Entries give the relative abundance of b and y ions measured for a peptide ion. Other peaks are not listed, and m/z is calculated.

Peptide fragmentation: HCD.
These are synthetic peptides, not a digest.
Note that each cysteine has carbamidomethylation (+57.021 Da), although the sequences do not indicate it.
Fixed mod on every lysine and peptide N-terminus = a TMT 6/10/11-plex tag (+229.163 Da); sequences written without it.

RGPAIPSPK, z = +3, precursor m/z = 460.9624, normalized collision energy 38
908.552 <2> <b7+>
724.467 <17> <b5+>
657.413 <37> <y4+>
611.383 <24> <b4+>
560.361 <25> <y3+>
540.346 <2> <b3+>
503.306 <1> <b8++>
473.328 <100> <y2+>
454.779 <10> <b7++>
443.293 <1> <b2+>
411.263 <11> <b6++>
386.271 <7> <b1+>
376.276 <28> <y1+>
362.737 <24> <b5++>
329.210 <7> <y4++>
306.195 <45> <b4++>
280.684 <3> <y3++>
270.676 <3> <b3++>
237.168 <24> <y2++>
222.150 <3> <b2++>
193.639 <2> <b1++>

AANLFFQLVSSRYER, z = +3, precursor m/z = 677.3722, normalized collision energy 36
1284.670 <3> <y10+>
1137.601 <5> <y9+>
1134.651 <4> <b8+>
1021.567 <18> <b7+>
1009.543 <5> <y8+>
928.499 <34> <b14++>
896.458 <8> <y7+>
893.508 <28> <b6+>
865.455 <17> <y14++>
863.978 <2> <b13++>
829.936 <7> <y13++>
797.390 <9> <y6+>
782.446 <6> <b12++>
772.915 <6> <y12++>
746.440 <90> <b5+>
716.373 <8> <y11++>
710.358 <2> <y5+>
642.838 <9> <y10++>
599.371 <100> <b4+>
569.304 <6> <y9++>
505.275 <6> <y8++>
486.287 <59> <b3+>
467.225 <13> <y3+>
448.733 <4> <y7++>
399.199 <6> <y6++>
372.244 <11> <b2+>
355.683 <4> <y5++>
312.167 <3> <y4++>
304.162 <4> <y2+>
301.207 <17> <b1+>
175.119 <81> <y1+>

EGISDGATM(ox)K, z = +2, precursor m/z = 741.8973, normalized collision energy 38
1124.582 <4> <y9+>
1107.519 <2> <b9+>
960.484 <12> <b8+>
954.476 <4> <y7+>
867.444 <3> <y6+>
859.436 <16> <b7+>
788.399 <11> <b6+>
752.417 <18> <y5+>
731.377 <100> <b5+>
695.396 <3> <y4+>
624.359 <5> <y3+>
616.350 <16> <b4+>
529.318 <38> <b3+>
523.311 <3> <y2+>
416.234 <42> <b2+>
376.276 <36> <y1+>
359.213 <50> <b1+>

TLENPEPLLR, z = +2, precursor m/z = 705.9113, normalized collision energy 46
1080.605 <2> <y9+>
967.521 <3> <y8+>
913.483 <15> <b6+>
838.478 <9> <y7+>
784.440 <6> <b5+>
724.435 <14> <y6+>
687.387 <100> <b4+>
573.345 <65> <b3+>
498.340 <73> <y4+>
444.302 <36> <b2+>
401.287 <4> <y3+>
331.218 <59> <b1+>
288.203 <12> <y2+>
175.119 <84> <y1+>

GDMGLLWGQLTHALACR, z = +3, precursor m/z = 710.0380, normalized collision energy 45
1187.608 <2> <b9+>
1126.579 <3> <y10+>
1059.549 <2> <b8+>
1002.528 <2> <b7+>
941.499 <3> <y8+>
828.414 <7> <y7+>
816.449 <24> <b6+>
727.367 <12> <y6+>
703.365 <63> <b5+>
590.281 <100> <b4+>
533.259 <17> <b3+>
519.271 <15> <y4+>
406.187 <8> <y3+>
402.219 <37> <b2+>
364.187 <3> <y6++>
335.150 <4> <y2+>
287.192 <3> <b1+>
175.119 <17> <y1+>

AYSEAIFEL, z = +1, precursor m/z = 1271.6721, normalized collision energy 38
1140.578 <2> <b8+>
1011.535 <5> <b7+>
864.466 <23> <b6+>
751.382 <85> <b5+>
680.345 <100> <b4+>
551.303 <31> <b3+>
521.297 <1> <y4+>
464.271 <30> <b2+>
301.207 <45> <b1+>

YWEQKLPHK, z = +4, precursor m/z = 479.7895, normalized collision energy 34
836.414 <2> <b4+>
723.471 <2> <y4+>
708.355 <17> <b3+>
669.419 <1> <y7++>
653.882 <38> <b6++>
610.387 <57> <y3+>
604.898 <2> <y6++>
597.340 <100> <b5++>
579.313 <16> <b2+>
540.868 <4> <y5++>
513.335 <29> <y2+>
508.641 <4> <y8+++>
403.601 <3> <y6+++>
393.234 <7> <b1+>
376.276 <36> <y1+>
362.239 <2> <y4++>
305.697 <29> <y3++>
257.171 <16> <y2++>

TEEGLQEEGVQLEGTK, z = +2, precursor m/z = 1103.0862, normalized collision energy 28
1060.620 <25> <y8+>
759.409 <25> <b5+>
663.387 <25> <y4+>
589.303 <50> <b3+>
534.345 <100> <y3+>
460.260 <25> <b2+>
376.276 <50> <y1+>

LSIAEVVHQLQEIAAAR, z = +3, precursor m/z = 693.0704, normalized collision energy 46
1235.686 <2> <y11+>
1136.617 <6> <y10+>
999.558 <12> <y9+>
941.587 <15> <b7+>
871.500 <18> <y8+>
842.518 <38> <b6+>
758.416 <14> <y7+>
743.450 <100> <b5+>
724.427 <1> <b11++>
660.398 <1> <b10++>
630.357 <8> <y6+>
614.407 <42> <b4+>
603.856 <4> <b9++>
543.370 <28> <b3+>
539.827 <3> <b8++>
501.314 <13> <y5+>
430.286 <25> <b2+>
388.230 <8> <y4+>
343.254 <14> <b1+>
317.193 <4> <y3+>
246.156 <3> <y2+>
175.119 <21> <y1+>

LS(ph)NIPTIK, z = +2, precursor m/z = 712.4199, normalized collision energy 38
914.587 <5> <y6+>
800.544 <7> <y5+>
737.380 <11> <b4+>
687.460 <100> <y4+>
624.296 <5> <b3+>
590.407 <5> <y3+>
510.253 <3> <b2+>
489.360 <10> <y2+>
376.276 <40> <y1+>
343.254 <25> <b1+>

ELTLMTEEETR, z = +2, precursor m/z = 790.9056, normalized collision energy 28
1406.692 <14> <b10+>
1305.645 <56> <b9+>
1222.598 <32> <y10+>
1176.602 <20> <b8+>
1109.514 <27> <y9+>
1047.559 <29> <b7+>
1008.467 <17> <y8+>
918.517 <24> <b6+>
895.383 <27> <y7+>
817.469 <34> <b5+>
764.342 <14> <y6+>
686.429 <36> <b4+>
573.345 <25> <b3+>
534.252 <34> <y4+>
472.297 <29> <b2+>
405.209 <27> <y3+>
359.213 <49> <b1+>
276.167 <100> <y2+>
175.119 <98> <y1+>